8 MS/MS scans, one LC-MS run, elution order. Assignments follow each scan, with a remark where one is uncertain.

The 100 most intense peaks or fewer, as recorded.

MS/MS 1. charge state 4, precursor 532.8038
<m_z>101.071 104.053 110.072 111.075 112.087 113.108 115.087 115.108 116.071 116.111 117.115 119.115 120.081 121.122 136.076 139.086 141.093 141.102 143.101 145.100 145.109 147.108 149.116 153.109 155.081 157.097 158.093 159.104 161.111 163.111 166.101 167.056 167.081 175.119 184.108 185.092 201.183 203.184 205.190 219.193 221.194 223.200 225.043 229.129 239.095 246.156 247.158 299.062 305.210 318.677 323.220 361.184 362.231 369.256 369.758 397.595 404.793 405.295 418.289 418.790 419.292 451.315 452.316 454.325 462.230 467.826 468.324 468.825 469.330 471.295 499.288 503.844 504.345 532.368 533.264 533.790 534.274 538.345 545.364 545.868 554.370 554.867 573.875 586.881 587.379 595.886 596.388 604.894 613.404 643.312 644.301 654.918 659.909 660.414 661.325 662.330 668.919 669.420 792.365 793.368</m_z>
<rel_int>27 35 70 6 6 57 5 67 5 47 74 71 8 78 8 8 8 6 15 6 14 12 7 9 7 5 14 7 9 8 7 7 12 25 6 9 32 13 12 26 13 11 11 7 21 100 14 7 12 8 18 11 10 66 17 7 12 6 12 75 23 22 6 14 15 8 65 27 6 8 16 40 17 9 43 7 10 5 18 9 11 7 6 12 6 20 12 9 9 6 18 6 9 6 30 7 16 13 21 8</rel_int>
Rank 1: (itraq8)-K(itraq8)VVATTQMQATDAR
P(correct): 99%
Molecular formula: C76[13C]14H158N26[15N]2O28S
Precursor error: -3.3 ppm
Bond coverage: 12 of 13
Protein match: Aminopeptidase (G8FZR0)
Organism: Ctenopharyngodon idella
Annotated peaks: Imm-Q (101.071) | Imm-M (104.053) | Imm-R-NH3 (112.087) | reporter (113.108) | reporter (115.108) | reporter (116.111) | reporter (117.115) | reporter (119.115) | reporter (121.122) | y1-NH3 (158.093) | y1 (175.119) | y2-NH3 (229.129) | y2 (246.156) | y2+i (247.158) | whole tag (305.210) | y3 (361.184) | b1(2+) (369.256) | b1(2+)+i (369.758) | b2(2+) (418.790) | b2(2+)+i (419.292) | y4 (462.230) | b3(2+) (468.324) | b3(2+)+i (468.825) | b3(2+)+2i (469.330) | b4(2+) (503.844) | b4(2+)+i (504.345) | b5-H2O(2+) (545.364) | b5-H2O(2+)+i (545.868) | b5(2+) (554.370) | b5(2+)+i (554.867) | b6-H2O(2+) (595.886) | b6-H2O(2+)+i (596.388) | b6(2+) (604.894) | y6-H2O (643.312) | y6-NH3 (644.301) | b7-H2O(2+) (659.909) | b7-H2O(2+)+i (660.414) | y6 (661.325) | y6+i (662.330) | b7(2+) (668.919) | b7(2+)+i (669.420) | y7 (792.365) | y7+i (793.368)

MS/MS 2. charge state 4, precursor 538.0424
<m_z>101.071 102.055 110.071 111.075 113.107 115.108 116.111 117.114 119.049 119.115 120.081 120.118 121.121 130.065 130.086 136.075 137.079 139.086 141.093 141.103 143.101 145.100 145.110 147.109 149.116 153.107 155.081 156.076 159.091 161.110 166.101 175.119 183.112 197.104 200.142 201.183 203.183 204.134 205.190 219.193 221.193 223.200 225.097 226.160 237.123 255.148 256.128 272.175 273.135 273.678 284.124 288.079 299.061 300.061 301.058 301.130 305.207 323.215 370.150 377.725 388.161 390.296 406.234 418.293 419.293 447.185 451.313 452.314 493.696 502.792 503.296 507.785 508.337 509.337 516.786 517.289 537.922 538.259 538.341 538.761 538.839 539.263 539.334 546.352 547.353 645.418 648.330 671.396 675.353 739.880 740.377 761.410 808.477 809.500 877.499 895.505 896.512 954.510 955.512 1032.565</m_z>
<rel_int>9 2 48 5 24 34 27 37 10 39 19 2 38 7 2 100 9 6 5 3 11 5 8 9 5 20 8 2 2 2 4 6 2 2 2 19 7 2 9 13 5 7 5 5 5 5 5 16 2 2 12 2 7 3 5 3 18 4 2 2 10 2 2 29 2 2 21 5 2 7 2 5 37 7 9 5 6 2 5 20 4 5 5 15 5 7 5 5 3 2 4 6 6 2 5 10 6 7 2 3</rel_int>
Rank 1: (itraq8)-IQVYSHYPGEYGK(itraq8)
P(correct): 99%
Molecular formula: C86[13C]14H149N23[15N]2O27
Precursor error: -2.8 ppm
Bond coverage: 11 of 12
Annotated peaks: Imm-Q (101.071) | Imm-E (102.055) | Imm-H (110.071) | Imm-H+i (111.075) | reporter (113.107) | reporter (115.108) | reporter (116.111) | reporter (117.114) | reporter (119.115) | reporter (120.118) | reporter (121.121) | Imm-Y (136.075) | Imm-Y+i (137.079) | internal-PG (155.081) | internal-SH (225.097) | y1(2+) (226.160) | whole tag (305.207) | internal-YSH-H2O (370.150) | internal-YSH (388.161) | a1 (390.296) | b1 (418.293) | b1+i (419.293) | internal-YPGE (447.185) | y1 (451.313) | y1+i (452.314) | b6-H2O(2+) (507.785) | y2 (508.337) | y2+i (509.337) | b6(2+) (516.786) | b6(2+)+i (517.289) | b2 (546.352) | b2+i (547.353) | b3 (645.418) | y3 (671.396) | b9(2+) (675.353) | b10(2+) (739.880) | b4 (808.477) | b5-H2O (877.499) | b5 (895.505) | b5+i (896.512) | y6 (954.510) | y6+i (955.512) | b6 (1032.565)

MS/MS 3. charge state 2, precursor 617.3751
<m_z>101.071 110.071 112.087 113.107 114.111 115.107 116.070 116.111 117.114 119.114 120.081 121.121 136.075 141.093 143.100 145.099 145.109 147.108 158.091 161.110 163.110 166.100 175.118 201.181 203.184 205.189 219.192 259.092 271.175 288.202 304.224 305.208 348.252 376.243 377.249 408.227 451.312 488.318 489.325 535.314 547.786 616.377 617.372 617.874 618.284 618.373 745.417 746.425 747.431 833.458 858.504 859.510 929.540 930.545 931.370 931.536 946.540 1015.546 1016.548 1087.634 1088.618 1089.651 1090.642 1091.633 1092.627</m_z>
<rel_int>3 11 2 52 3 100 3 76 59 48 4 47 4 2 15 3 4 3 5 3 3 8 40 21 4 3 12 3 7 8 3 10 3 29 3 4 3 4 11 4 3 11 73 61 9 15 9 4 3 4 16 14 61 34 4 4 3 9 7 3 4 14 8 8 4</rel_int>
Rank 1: (itraq8)-ALEQSLLR
P(correct): 80%
Also possible: another sequence or form, 20%
Annotated peaks: Imm-Q (101.071) | Imm-R-NH3 (112.087) | reporter (113.107) | reporter (114.111) | reporter (115.107) | reporter (116.111) | reporter (117.114) | reporter (119.114) | reporter (121.121) | y1-NH3 (158.091) | y1 (175.118) | y2-NH3 (271.175) | y2 (288.202) | a1 (348.252) | b1 (376.243) | b1+i (377.249) | y4 (488.318) | b2 (489.325) | prec(2+) (617.372) | prec(2+)+i (617.874) | prec(2+)+2i (618.373) | y6 (745.417) | y6+i (746.425) | y6+2i (747.431) | b5 (833.458) | y7 (858.504) | y7+i (859.510) | b6-NH3 (929.540) | b6-NH3+i (930.545) | b6 (946.540)

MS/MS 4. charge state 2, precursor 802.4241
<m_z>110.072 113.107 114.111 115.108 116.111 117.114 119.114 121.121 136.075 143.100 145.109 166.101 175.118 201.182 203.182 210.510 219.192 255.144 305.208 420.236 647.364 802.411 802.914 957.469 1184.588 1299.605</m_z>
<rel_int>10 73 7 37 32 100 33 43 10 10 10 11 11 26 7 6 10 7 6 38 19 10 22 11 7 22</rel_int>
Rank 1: none found

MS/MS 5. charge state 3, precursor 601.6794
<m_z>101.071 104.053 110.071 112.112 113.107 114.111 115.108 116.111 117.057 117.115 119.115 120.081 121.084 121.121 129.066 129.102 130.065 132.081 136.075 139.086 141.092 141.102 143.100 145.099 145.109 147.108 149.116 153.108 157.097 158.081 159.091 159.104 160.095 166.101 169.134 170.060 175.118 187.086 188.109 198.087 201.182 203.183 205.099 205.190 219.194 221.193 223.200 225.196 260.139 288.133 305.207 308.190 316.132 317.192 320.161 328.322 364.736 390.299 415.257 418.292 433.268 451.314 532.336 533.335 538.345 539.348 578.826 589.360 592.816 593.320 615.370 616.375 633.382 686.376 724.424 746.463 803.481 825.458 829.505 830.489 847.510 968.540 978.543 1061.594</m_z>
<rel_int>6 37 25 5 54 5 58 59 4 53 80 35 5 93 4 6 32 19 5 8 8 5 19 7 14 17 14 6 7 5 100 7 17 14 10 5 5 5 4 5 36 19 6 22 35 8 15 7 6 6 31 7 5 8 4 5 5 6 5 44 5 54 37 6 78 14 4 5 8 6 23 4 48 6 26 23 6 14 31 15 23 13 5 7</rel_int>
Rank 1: (itraq8)-INTLTMTWSK(itraq8)
P(correct): 99%
Molecular formula: C67[13C]14H135N19[15N]2O22S
Precursor error: -3.2 ppm
Bond coverage: 9 of 9
Protein match: NADH-ubiquinone oxidoreductase chain 2 (ND2, E9P5I2)
Organism: Ctenopharyngodon idella
Annotated peaks: Imm-M (104.053) | reporter (113.107) | reporter (114.111) | reporter (115.108) | reporter (116.111) | reporter (117.115) | reporter (119.115) | reporter (121.121) | Imm-W (159.091) | Imm-W+i (160.095) | internal-TW-CO (260.139) | internal-TW (288.133) | a1 (390.299) | b1 (418.292) | y1 (451.314) | b2 (532.336) | b2+i (533.335) | y2 (538.345) | y2+i (539.348) | b3-H2O (615.370) | b3-H2O+i (616.375) | b3 (633.382) | y3 (724.424) | b4 (746.463) | b5-H2O (829.505) | b5-NH3 (830.489) | b5 (847.510) | b6 (978.543) | b7-H2O (1061.594)

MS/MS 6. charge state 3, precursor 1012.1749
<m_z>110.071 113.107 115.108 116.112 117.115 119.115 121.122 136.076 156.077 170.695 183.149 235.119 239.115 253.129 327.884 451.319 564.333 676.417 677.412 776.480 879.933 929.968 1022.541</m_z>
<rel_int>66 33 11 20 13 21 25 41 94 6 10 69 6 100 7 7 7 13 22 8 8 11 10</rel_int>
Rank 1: no peptide assigned

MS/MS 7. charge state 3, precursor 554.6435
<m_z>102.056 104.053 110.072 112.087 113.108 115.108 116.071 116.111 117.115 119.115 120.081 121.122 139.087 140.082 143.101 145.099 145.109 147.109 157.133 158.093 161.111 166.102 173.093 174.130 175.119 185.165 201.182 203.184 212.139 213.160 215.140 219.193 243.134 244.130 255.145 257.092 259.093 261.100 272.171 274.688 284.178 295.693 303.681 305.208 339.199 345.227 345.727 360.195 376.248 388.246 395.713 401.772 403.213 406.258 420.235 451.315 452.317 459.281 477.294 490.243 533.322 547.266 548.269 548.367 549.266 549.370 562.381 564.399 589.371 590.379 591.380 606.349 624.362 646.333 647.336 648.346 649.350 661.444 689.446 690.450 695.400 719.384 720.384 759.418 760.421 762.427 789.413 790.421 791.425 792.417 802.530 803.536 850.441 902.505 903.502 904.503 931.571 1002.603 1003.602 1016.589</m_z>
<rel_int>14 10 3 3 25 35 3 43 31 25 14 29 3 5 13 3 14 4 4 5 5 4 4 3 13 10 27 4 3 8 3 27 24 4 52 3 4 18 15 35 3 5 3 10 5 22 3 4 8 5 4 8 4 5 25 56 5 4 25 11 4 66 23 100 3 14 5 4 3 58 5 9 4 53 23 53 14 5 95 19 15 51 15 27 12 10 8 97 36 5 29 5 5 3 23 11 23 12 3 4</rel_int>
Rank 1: (itraq8)-DLDAAILVGSMPR
P(correct): 99%
Molecular formula: C65[13C]7H124N19[15N]O22S
Precursor error: -2.3 ppm
Bond coverage: 12 of 12
Protein match: Malate dehydrogenase (MDH, B2LRS9)
Organism: Ctenopharyngodon idella
Annotated peaks: Imm-M (104.053) | Imm-R-NH3 (112.087) | reporter (113.108) | reporter (115.108) | reporter (116.111) | reporter (117.115) | reporter (119.115) | reporter (121.122) | y1-NH3 (158.093) | y1 (175.119) | internal-VGS (244.130) | y2-NH3 (255.145) | y2 (272.171) | y3 (403.213) | b1 (420.235) | y4 (490.243) | b2 (533.322) | y5 (547.266) | y5+i (548.269) | y6 (646.333) | y6+i (647.336) | b3 (648.346) | b3+i (649.350) | b4 (719.384) | b4+i (720.384) | y7 (759.418) | y7+i (760.421) | a5 (762.427) | b5 (790.421) | b5+i (791.425) | b6 (903.502) | b6+i (904.503) | b7 (1016.589)

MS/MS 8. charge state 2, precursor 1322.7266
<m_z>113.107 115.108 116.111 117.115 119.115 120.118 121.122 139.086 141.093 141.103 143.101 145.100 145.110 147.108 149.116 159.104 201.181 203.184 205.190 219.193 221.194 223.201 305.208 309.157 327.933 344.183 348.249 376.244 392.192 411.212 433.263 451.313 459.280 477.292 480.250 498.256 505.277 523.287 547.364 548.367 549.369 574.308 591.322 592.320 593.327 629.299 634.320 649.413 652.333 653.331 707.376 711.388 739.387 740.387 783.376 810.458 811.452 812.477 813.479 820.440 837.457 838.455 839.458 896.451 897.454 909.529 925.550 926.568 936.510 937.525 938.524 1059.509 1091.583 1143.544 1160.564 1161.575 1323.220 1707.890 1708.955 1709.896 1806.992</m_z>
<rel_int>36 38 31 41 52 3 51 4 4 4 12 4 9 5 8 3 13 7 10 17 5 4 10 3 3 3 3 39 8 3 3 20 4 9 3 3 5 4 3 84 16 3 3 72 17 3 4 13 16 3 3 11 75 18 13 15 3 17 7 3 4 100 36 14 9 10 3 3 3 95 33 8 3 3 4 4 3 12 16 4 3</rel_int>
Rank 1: (itraq8)-ATDFVVPGPGTLEMIYTPK(itraq8)
P(correct): 99%
Molecular formula: C108[13C]14H194N26[15N]2O34S
Precursor error: -2.2 ppm
Bond coverage: 12 of 18
Protein match: Isocitrate dehydrogenase 1 (idh1, A0A140ZY62)
Organism: Ctenopharyngodon idella
Annotated peaks: reporter (113.107) | reporter (115.108) | reporter (116.111) | reporter (117.115) | reporter (119.115) | reporter (120.118) | reporter (121.122) | whole tag (305.208) | a1 (348.249) | b1 (376.244) | y1 (451.313) | b2-H2O (459.280) | b2 (477.292) | internal-PGTLE (498.256) | internal-PGPGTL (523.287) | y2 (548.367) | y2+i (549.369) | b3-H2O (574.308) | b3 (592.320) | b3+i (593.327) | y3 (649.413) | a4 (711.388) | b4 (739.387) | b4+i (740.387) | a5 (810.458) | y4 (812.477) | y4+i (813.479) | b5-H2O (820.440) | b5 (838.455) | b5+i (839.458) | a6 (909.529) | y5 (925.550) | b6 (937.525) | b6+i (938.524) | b8 (1091.583) | y13 (1707.890) | y14 (1806.992)

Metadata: The protease used was trypsin. Instrument | Q Exactive.